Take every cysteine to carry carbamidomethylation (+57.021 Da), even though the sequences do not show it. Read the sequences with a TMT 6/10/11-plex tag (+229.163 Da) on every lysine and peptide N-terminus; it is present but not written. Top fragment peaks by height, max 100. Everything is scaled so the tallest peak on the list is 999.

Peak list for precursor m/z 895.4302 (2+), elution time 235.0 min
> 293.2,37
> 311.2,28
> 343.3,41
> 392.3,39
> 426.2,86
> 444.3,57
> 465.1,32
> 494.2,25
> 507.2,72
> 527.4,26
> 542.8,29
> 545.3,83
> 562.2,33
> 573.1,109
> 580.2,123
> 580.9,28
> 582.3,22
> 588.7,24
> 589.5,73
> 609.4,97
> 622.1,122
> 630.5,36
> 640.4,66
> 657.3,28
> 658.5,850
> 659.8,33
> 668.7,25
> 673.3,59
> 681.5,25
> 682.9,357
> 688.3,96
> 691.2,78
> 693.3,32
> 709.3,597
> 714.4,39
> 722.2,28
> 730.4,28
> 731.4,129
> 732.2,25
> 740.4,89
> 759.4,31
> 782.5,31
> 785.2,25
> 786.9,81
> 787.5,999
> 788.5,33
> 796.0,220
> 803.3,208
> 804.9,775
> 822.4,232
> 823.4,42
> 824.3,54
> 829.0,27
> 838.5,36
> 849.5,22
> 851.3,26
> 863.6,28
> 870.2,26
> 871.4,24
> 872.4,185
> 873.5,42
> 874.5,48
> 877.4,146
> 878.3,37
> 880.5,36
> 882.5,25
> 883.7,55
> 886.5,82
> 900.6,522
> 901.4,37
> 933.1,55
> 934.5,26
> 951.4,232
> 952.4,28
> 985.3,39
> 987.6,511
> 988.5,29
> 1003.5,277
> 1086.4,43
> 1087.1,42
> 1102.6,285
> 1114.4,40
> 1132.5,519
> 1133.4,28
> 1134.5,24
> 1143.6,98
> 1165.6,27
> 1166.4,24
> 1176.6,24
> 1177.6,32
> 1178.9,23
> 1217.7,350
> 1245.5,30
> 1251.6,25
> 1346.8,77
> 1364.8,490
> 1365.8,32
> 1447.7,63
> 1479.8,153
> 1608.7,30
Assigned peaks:
293.2  y2-H2O
311.2  y2
343.3  b1
426.2  y3
444.3  b2
527.4  b3-H2O
545.3  b3
573.1  y4
630.5  a4
640.4  b4-H2O
658.5  b4
688.3  y5
759.4  a5
785.2  y6-H2O
787.5  b5
788.5  b5 iso1
803.3  y6
872.4  y7-H2O
873.5  y7-H2O iso1
882.5  b6-H2O
886.5  precursor-H2O++
900.6  b6
901.4  b6 iso1
985.3  y8-H2O
987.6  b7
988.5  b7 iso1
1003.5  y8
1102.6  b8
1114.4  y9-H2O
1132.5  y9
1133.4  y9 iso1
1217.7  b9
1245.5  y10
1346.8  b10-H2O
1364.8  b10
1365.8  b10 iso1
1447.7  y12
1479.8  b11
Top hit: LTTIELSDDFDEY
Est. probability: 99%
Molecular formula: C77[13C]4H121N14[15N]O30
Theoretical neutral mass: 1788.8508 Da
Intensity explained: 57%
Source protein: Complement C3 (C3, P01026)
Protein positions: 1549-1561
Species: Rattus norvegicus
Precursor neutral mass: 1788.846 Da

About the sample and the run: Sample from Rattus norvegicus. Recorded for this sample: strain: Han Wistar (RjHan:WI); time: 12 weeks on diet; diet: CDAA and CSAA animals mixed in one TMT plex. The sample was digested using trypsin. Run on Orbitrap Fusion Lumos, fragmented with CID. Fragment tolerance: 0.5 m/z.